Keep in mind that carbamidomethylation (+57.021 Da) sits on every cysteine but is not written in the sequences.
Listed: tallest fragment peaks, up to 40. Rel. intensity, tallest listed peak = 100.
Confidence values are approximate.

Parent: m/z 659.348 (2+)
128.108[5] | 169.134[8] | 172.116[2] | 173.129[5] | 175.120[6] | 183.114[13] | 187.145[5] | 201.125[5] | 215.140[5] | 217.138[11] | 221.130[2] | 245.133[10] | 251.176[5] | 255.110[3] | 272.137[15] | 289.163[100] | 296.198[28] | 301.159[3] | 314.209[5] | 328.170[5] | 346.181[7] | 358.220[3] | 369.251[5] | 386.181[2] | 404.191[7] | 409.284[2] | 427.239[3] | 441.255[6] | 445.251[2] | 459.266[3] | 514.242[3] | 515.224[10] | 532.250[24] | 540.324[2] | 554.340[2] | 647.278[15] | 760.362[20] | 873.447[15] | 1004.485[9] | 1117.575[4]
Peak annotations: 175.120 -> y(1) +R, 289.163 -> y(2) +N, 404.191 -> y(3) +N[Deamidated], 532.250 -> y(4) +Q, 647.278 -> y(5) +D, 760.362 -> y(6) +L, 873.447 -> y(7) +L, 1004.485 -> y(8) +M, 1117.575 -> y(9) +L, 201.125 -> b(2) +VT, 314.209 -> b(3) +L, 445.251 -> b(4) +M, 272.137 -> y(2)-17, 386.181 -> y(3)-18, 514.242 -> y(4)-18, 515.224 -> y(4)-17, 183.114 -> b(2)-18, 296.198 -> b(3)-18, 427.239 -> b(4)-18, 540.324 -> b(5)-18, 173.129 -> a(2), 187.145 -> internal-TL-28, 215.140 -> internal-TL, 217.138 -> internal-LM-28, 245.133 -> internal-LM, 328.170 -> internal-TLM-18, 346.181 -> internal-TLM, 358.220 -> internal-LML, 459.266 -> internal-TLML
Sequence: VTLMLLDQN[Deamidated]NR
Chance of being right: 0.98
Elemental formula: C55H96N16O19S | Source protein: TNF receptor-associated factor 2 (TRAF2, Q12933) | Protein positions: 430-440 | Protein's organism: Homo sapiens

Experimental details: The origin of the sample is Homo sapiens. Enzyme used for proteolysis: trypsin. MS/MS fragmentation: HCD.